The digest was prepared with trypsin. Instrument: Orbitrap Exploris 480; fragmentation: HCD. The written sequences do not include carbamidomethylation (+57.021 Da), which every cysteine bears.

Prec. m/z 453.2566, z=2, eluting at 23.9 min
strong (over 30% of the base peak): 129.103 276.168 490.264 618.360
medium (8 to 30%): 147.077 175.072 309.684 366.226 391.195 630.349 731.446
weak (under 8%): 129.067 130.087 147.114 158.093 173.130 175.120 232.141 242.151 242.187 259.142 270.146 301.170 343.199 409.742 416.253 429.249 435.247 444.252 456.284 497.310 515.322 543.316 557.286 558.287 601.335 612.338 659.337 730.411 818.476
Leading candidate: SSIKVDTR
Chance of being right: 99%
Lower-ranked matches: none
Molecular formula: C37H68N12O14; Calculated monoisotopic mass: 904.4978 Da; Explained intensity: 80%; Backbone bonds with an ion: 7 of 7; Termini: one end was not made by the enzyme; Residues whose order the peaks leave open: none
Fragment annotation:
- 175.120: y1
- 276.168: y2
- 391.195: y3
- 490.264: y4
- 618.360: y5
- 309.684: y5++
- 731.446: y6
- 366.226: y6++
- 818.476: y7
- 409.742: y7++
- 175.072: b2
- 416.253: b4
- 515.322: b5
- 630.349: b6
- 158.093: y1-NH3
- 259.142: y2-NH3
- 601.335: y5-NH3
- 301.170: y5-NH3++
- 270.146: b3-H2O
- 497.310: b5-H2O
- 612.338: b6-H2O
- 147.077: a2
- 444.252: precursor-H2O++
- 242.187: int. IK
- 343.199: int. KVD
- 456.284: int. IKVD